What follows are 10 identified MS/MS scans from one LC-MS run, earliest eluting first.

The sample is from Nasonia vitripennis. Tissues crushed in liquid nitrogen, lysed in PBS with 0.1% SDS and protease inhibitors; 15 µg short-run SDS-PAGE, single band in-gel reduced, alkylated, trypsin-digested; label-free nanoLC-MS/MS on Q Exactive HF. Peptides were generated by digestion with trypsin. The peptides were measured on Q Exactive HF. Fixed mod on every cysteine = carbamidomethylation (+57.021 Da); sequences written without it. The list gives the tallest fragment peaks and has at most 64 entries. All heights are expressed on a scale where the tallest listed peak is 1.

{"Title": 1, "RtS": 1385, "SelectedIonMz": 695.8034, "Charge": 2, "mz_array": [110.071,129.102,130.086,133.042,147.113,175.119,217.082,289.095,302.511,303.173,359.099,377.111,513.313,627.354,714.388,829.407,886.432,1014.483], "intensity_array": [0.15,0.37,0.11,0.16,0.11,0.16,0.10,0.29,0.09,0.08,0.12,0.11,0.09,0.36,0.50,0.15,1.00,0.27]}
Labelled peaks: 175.119 (y1 +R); 303.173 (y2 +Q); 513.313 (y4 +PL); 627.354 (y6 +GG); 714.388 (y7 +S); 829.407 (y8 +D); 886.432 (y9 +G); 1014.483 (y10 +Q); 217.082 (b2 +DT); 377.111 (b3 +C); 359.099 (b3-H2O); 289.095 (int. CQ); 133.042 (imm. C(cam))
Possible identities: {"DTCQGDSGGPLQR": "99%"}
Calculated mass: 1389.5943 Da
Precursor error: -1.5 ppm
Cleavages seen: 9 of 12
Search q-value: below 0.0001
Observed mass: 1389.592 Da

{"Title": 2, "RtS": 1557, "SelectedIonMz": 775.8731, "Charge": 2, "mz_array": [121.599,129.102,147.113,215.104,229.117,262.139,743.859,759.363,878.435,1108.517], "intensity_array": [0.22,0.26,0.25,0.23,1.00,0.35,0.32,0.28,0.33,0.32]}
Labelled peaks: 147.113 (y1 +K); 262.139 (y2 +D); 878.435 (y8); 1108.517 (y10 +TE); 229.117 (b2 +LD); 129.102 (y1-H2O)
Possible identities: {"LDVDTENGGM(+15.99)KLDK": "90%"}
Calculated mass: 1549.7294 Da
Precursor error: +1.5 ppm
Cleavages seen: 5 of 13
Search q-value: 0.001
Observed mass: 1549.732 Da

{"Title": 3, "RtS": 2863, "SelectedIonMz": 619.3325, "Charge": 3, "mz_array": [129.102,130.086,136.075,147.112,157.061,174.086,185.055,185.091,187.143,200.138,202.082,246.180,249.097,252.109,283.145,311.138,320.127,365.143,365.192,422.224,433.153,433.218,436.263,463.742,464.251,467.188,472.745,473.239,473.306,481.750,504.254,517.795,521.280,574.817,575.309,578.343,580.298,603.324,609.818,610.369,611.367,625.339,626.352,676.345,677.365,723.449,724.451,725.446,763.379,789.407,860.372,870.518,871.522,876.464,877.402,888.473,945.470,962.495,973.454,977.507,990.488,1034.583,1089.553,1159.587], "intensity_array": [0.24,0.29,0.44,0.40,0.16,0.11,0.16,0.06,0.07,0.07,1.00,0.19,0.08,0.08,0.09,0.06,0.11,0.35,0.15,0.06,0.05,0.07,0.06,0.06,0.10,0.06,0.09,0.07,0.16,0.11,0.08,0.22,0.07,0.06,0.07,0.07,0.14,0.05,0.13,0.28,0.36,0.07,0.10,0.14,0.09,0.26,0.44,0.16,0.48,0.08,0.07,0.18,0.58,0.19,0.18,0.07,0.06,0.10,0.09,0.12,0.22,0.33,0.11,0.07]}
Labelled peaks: 147.112 (y1 +K); 575.309 (y5); 676.345 (y6 +T); 763.379 (y7 +S); 876.464 (y8 +L); 977.507 (y9 +T); 521.280 (b5); 677.365 (b7 +VG); 129.102 (y1-H2O); 130.086 (y1-NH3); 200.138 (y2-H2O); 609.818 (y12-H2O^2); 249.097 (b2-NH3); 433.218 (b4-NH3); 504.254 (b5-NH3); 603.324 (b6-NH3); 962.495 (b10-H2O); 481.750 (b10-H2O^2); 433.153 (int. STED)
Possible identities: {"QHALAVGTTTLSTEDIAK": "90%"}
Calculated mass: 1854.9687 Da
Precursor error: +3.7 ppm
Cleavages seen: 8 of 17
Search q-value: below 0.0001
Protein match: PUA domain-containing protein (100117852, A0A7M7G8K6)
Position in protein: 141-158
Observed mass: 1854.976 Da
Likely interfering peptide: SNYFLHNIVK [z=2] - 202.082 (b2); 246.180 (y2); 365.143 (b3); 473.306 (y4); 723.449 (y6); 870.518 (y7)

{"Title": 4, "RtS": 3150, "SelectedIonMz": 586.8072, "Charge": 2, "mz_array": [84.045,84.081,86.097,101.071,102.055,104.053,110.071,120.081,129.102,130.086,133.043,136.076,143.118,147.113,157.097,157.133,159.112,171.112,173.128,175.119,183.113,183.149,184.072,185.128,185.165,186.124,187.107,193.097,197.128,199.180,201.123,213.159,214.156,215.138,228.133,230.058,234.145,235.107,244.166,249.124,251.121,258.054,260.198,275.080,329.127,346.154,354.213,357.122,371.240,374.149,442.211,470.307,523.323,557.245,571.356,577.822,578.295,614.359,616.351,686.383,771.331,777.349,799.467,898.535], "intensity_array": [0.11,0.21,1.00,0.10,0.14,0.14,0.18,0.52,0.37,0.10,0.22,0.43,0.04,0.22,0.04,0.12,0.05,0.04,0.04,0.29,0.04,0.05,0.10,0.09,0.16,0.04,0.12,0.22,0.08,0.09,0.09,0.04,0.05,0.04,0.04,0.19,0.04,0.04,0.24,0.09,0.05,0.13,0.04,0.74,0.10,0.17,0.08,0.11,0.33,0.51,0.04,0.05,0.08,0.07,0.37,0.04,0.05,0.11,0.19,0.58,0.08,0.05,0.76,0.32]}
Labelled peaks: 175.119 (y1 +R); 371.240 (y3 +PV); 470.307 (y4 +V); 571.356 (y5 +T); 686.383 (y6 +D); 799.467 (y7 +L); 898.535 (y8 +V); 275.080 (b2 +CN); 374.149 (b3 +V); 354.213 (y3-NH3); 258.054 (b2-NH3); 357.122 (b3-NH3); 133.043 (a1); 346.154 (a3); 578.295 (precursor-NH3^2); 173.128 (int. TV-CO); 183.113 (int. TV-H2O); 185.165 (int. VL-CO); 197.128 (int. VP); 201.123 (int. TV); 213.159 (int. VL); 86.097 (imm. L/I)
Possible identities: {"CNVLDTVPVR": "99%"}
Calculated mass: 1171.6019 Da
Precursor error: -1.8 ppm
Cleavages seen: 7 of 9
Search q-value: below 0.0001
Protein match: Dumpy (A0A7M7QVF9)
Position in protein: 15229-15238
Observed mass: 1171.600 Da

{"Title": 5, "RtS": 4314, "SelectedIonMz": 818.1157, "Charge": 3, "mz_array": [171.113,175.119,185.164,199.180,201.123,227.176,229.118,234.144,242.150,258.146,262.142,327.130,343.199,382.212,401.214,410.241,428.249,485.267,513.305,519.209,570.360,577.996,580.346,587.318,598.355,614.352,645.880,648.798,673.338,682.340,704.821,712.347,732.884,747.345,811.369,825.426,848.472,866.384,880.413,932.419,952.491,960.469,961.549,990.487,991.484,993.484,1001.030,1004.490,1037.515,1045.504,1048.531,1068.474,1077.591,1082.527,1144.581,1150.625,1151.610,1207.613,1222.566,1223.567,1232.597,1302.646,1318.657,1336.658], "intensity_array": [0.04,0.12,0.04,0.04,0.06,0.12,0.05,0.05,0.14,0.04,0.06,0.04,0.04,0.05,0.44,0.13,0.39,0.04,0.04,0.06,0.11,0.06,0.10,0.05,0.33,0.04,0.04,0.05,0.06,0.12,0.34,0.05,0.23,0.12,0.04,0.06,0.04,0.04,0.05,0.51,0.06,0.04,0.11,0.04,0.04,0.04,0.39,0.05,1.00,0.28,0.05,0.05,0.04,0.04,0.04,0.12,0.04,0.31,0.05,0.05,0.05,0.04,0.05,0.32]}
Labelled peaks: 175.119 (y1 +R); 401.214 (y3 +PE); 587.318 (y5 +SV); 747.345 (y6 +C); 932.419 (y8 +GQ); 1045.504 (y9 +L); 1144.581 (y10 +V); 1302.646 (y12 +SA); 242.150 (b3 +GAL); 513.305 (b6 +SAI); 614.352 (b7 +T); 382.212 (b5-H2O); 645.880 (b14-H2O^2); 258.146 (int. SAV); 343.199 (int. ALSA)
Possible identities: {"GALSAITKPTPISAVLGQCSVPER": "90%"}
Calculated mass: 2451.3155 Da
Precursor error: +4.0 ppm
Cleavages seen: 11 of 23
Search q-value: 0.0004
Protein match: E3 UFM1-protein ligase 1 homolog (100123555, A0A7M7G7S8)
Position in protein: 193-216
Observed mass: 2451.325 Da
Likely interfering peptide: GLKEGLPDLSSYLDK [z=2] - 171.113 (b2); 262.142 (y2); 428.249 (b4); 598.355 (b6); 712.347 (y6); 1037.515 (y9); 1207.613 (y11); 1336.658 (y12)

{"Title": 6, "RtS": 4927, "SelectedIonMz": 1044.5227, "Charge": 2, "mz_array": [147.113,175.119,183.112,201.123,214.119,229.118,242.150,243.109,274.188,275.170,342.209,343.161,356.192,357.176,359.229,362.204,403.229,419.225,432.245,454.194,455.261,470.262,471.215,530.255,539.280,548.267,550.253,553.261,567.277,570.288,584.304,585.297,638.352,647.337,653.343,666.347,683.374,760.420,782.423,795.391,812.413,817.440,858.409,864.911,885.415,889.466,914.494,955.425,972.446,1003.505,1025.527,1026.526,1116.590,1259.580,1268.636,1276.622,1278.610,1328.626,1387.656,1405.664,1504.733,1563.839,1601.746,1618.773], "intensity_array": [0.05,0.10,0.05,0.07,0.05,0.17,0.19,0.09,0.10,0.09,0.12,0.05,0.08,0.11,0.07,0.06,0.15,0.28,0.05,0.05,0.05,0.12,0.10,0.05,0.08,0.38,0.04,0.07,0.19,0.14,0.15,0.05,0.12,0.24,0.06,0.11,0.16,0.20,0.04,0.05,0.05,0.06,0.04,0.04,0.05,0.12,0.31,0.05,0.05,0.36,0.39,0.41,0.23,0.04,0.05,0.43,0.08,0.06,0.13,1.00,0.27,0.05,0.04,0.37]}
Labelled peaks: 147.113 (y1 +K); 275.170 (y3 +GA); 362.204 (y4 +S); 419.225 (y5 +G); 548.267 (y6 +E); 647.337 (y7 +V); 760.420 (y8 +L); 889.466 (y9 +E); 1003.505 (y10 +N); 1116.590 (y11 +L); 1276.622 (y12 +C); 1405.664 (y13 +E); 1504.733 (y14 +V); 1618.773 (y15 +N); 229.118 (b2 +ID); 470.262 (b4 +LQ); 584.304 (b5 +N); 683.374 (b6 +V); 812.413 (b7 +E); 972.446 (b8 +C); 1328.626 (b11 +LNE); 530.255 (y6-H2O); 1387.656 (y13-H2O); 1601.746 (y15-NH3); 864.911 (y16-H2O^2); 567.277 (b5-NH3); 666.347 (b6-NH3); 795.391 (b7-NH3); 955.425 (b8-NH3); 201.123 (a2); 214.119 (int. NV); 242.150 (int. LQ); 243.109 (int. QN); 343.161 (int. NVE); 356.192 (int. LQN); 357.176 (int. DLQ); 455.261 (int. LQNV)
Possible identities: {"IDLQNVECLNELVEGSGAK": "99%"}
Calculated mass: 2087.0205 Da
Precursor error: +5.0 ppm
Cleavages seen: 15 of 18
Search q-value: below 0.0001
Protein match: PITH domain-containing protein (A0A7M7QQ03)
Position in protein: 26-44
Observed mass: 2087.031 Da

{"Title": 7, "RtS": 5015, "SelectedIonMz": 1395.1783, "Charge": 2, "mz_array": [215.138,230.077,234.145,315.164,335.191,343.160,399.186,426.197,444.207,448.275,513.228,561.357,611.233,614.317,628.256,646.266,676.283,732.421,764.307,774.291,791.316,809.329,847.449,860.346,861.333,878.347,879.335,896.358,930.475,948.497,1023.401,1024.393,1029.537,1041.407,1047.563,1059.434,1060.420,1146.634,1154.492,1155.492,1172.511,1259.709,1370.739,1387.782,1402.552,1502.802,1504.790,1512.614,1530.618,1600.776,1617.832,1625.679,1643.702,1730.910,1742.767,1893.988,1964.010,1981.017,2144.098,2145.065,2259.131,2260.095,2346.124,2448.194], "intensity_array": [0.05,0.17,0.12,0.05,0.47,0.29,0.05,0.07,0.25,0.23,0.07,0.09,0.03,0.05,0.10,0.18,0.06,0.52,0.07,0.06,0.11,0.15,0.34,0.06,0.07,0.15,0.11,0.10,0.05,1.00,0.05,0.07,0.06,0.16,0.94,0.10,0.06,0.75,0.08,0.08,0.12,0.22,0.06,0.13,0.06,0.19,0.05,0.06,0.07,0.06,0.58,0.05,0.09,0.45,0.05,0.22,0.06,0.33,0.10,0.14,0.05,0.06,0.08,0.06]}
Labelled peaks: 234.145 (y2 +SK); 335.191 (y3 +T); 448.275 (y4 +I); 561.357 (y5 +L); 732.421 (y7 +GN); 847.449 (y8 +D); 948.497 (y9 +T); 1047.563 (y10 +V); 1146.634 (y11 +V); 1259.709 (y12 +I); 1387.782 (y13 +Q); 1502.802 (y14 +D); 1617.832 (y15 +D); 1730.910 (y16 +I); 1893.988 (y17 +Y); 1981.017 (y18 +S); 2346.124 (y21 +SDY); 230.077 (b2 +ND); 343.160 (b3 +L); 444.207 (b4 +T); 646.266 (b6 +SD); 809.329 (b7 +Y); 896.358 (b8 +S); 1059.434 (b9 +Y); 1172.511 (b10 +I); 1402.552 (b12 +DD); 1530.618 (b13 +Q); 1643.702 (b14 +I); 1742.767 (b15 +V); 1370.739 (y13-NH3); 426.197 (b4-H2O); 513.228 (b5-H2O); 628.256 (b6-H2O); 791.316 (b7-H2O); 878.347 (b8-H2O); 879.335 (b8-NH3); 1041.407 (b9-H2O); 1154.492 (b10-H2O); 1155.492 (b10-NH3); 1512.614 (b13-H2O); 1625.679 (b14-H2O); 315.164 (a3); 215.138 (int. LT)
Possible identities: {"NDLTSDYSYIDDQIVVTDGNLITSK": "99%"}
Calculated mass: 2788.3291 Da
Precursor error: +4.7 ppm
Cleavages seen: 20 of 24
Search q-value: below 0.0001
Protein match: DJ-1/PfpI domain-containing protein (A0A7M7QSU8)
Position in protein: 162-186
Observed mass: 2788.342 Da

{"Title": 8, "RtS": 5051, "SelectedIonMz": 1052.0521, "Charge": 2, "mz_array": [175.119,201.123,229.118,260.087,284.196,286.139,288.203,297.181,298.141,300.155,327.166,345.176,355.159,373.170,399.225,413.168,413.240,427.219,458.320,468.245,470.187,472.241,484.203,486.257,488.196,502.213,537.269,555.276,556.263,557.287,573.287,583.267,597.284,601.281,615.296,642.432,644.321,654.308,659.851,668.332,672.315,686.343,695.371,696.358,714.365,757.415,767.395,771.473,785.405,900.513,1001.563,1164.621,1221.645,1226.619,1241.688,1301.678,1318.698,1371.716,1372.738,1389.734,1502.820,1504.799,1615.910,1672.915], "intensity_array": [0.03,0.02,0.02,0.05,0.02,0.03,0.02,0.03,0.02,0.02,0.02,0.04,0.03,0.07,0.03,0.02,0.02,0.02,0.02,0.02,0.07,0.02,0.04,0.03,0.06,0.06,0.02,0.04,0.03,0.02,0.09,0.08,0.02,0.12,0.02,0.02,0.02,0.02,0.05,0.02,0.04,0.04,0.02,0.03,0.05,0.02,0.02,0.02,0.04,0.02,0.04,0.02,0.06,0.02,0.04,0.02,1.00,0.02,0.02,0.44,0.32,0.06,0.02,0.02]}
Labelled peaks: 175.119 (y1 +R); 288.203 (y2 +L); 642.432 (y6); 771.473 (y7 +E); 900.513 (y8 +E); 1001.563 (y9 +T); 1164.621 (y10 +Y); 1221.645 (y11 +G); 1318.698 (y12 +P); 659.851 (y12^2); 1389.734 (y13 +A); 695.371 (y13^2); 1502.820 (y14 +I); 1615.910 (y15 +I); 1672.915 (y16 +G); 229.118 (b2 +EV); 488.196 (b5 +SDG); 601.281 (b6 +I); 714.365 (b7 +I); 785.405 (b8 +A); 1301.678 (y12-NH3); 1371.716 (y13-H2O); 298.141 (b3-H2O); 413.168 (b4-H2O); 470.187 (b5-H2O); 583.267 (b6-H2O); 696.358 (b7-H2O); 767.395 (b8-H2O); 201.123 (a2); 573.287 (a6); 260.087 (int. SDG); 284.196 (int. GII); 286.139 (int. DGI); 373.170 (int. SDGI); 399.225 (int. DGII)
Possible identities: {"EVSDGIIAPGYTEEALAVLR": "99%"}
Calculated mass: 2102.0895 Da
Precursor error: +0.0 ppm
Cleavages seen: 14 of 19
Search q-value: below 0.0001
Protein match: Bifunctional purine biosynthesis protein ATIC (100116524, A0A7M7IVY6)
Position in protein: 337-356
Observed mass: 2102.090 Da

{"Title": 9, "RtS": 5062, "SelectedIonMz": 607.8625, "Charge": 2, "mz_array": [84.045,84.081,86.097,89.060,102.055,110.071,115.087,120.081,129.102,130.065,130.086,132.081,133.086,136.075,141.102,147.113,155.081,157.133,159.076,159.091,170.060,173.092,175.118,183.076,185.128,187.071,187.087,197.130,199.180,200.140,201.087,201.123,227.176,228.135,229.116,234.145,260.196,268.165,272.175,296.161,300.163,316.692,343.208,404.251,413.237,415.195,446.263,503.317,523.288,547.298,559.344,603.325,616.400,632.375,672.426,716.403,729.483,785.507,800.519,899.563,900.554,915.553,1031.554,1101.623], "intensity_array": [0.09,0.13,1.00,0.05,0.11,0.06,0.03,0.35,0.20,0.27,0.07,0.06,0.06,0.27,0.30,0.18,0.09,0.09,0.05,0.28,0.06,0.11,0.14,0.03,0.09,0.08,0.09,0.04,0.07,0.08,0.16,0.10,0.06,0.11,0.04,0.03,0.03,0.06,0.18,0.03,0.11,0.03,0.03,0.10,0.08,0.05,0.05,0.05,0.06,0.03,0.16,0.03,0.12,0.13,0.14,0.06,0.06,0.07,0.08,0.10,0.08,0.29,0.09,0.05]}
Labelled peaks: 147.113 (y1 +K); 234.145 (y2 +S); 404.251 (y4 +GL); 503.317 (y5 +V); 616.400 (y6 +L); 729.483 (y7 +I); 800.519 (y8 +A); 915.553 (y9 +D); 1101.623 (y10 +W); 415.195 (b3 +LWD); 129.102 (y1-H2O); 130.086 (y1-NH3); 272.175 (a2); 413.237 (int. DAIL); 84.081 (imm. K-NH3); 86.097 (imm. L/I); 159.091 (imm. W)
Possible identities: {"LWDAILVGLSK": "99%"}
Calculated mass: 1213.7071 Da
Precursor error: +2.8 ppm
Cleavages seen: 9 of 10
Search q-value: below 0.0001
Protein match: Dynein regulatory complex protein 1 (A0A7M7PZB5)
Position in protein: 715-725
Observed mass: 1213.710 Da
Likely interfering peptide: EALNLILDAIK [z=2] - 201.087 (b2); 260.196 (y2); 446.263 (y4); 559.344 (y5); 672.426 (y6); 785.507 (y7)

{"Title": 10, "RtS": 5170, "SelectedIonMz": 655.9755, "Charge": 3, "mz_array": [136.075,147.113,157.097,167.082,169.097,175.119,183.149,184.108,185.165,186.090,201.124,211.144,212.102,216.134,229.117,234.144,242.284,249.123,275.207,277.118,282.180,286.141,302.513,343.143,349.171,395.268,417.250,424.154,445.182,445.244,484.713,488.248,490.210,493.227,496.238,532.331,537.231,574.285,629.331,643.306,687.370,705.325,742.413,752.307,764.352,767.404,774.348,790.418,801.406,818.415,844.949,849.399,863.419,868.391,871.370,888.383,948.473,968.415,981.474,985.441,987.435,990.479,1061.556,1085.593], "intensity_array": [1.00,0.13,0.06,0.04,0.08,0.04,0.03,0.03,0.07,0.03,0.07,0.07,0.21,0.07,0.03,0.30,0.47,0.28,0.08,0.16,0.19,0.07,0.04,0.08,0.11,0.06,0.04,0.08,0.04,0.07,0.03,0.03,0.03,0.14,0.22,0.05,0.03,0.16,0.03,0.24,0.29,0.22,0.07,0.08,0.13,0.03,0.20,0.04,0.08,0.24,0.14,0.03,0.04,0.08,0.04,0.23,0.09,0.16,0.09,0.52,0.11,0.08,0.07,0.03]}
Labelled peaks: 147.113 (y1 +K); 234.144 (y2 +S); 349.171 (y3 +D); 496.238 (y4 +F); 643.306 (y5 +F); 774.348 (y6 +M); 888.383 (y7 +N); 985.441 (y8 +P); 493.227 (y8^2); 211.144 (b2 +LP); 282.180 (b3 +A); 395.268 (b4 +I); 687.370 (b6 +YE); 818.415 (b7 +M); 981.474 (b8 +Y); 216.134 (y2-H2O); 871.370 (y7-NH3); 968.415 (y8-NH3); 484.713 (y8-NH3^2); 183.149 (a2); 790.418 (a7); 169.097 (int. PA); 184.108 (int. PN-CO); 212.102 (int. PN); 343.143 (int. PNM); 424.154 (int. YEM); 445.244 (int. PAIY); 490.210 (int. PNMF); 574.285 (int. PAIYE); 705.325 (int. PAIYEM); 752.307 (int. PNMFFD); 136.075 (imm. Y)
Possible identities: {"LPAIYEMYPNMFFDSK": "99%"}
Calculated mass: 1964.9052 Da
Precursor error: -0.3 ppm
Cleavages seen: 13 of 15
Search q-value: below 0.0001
Protein match: Uncharacterized protein (A0A7M7TCF4)
Position in protein: 167-182
Observed mass: 1964.905 Da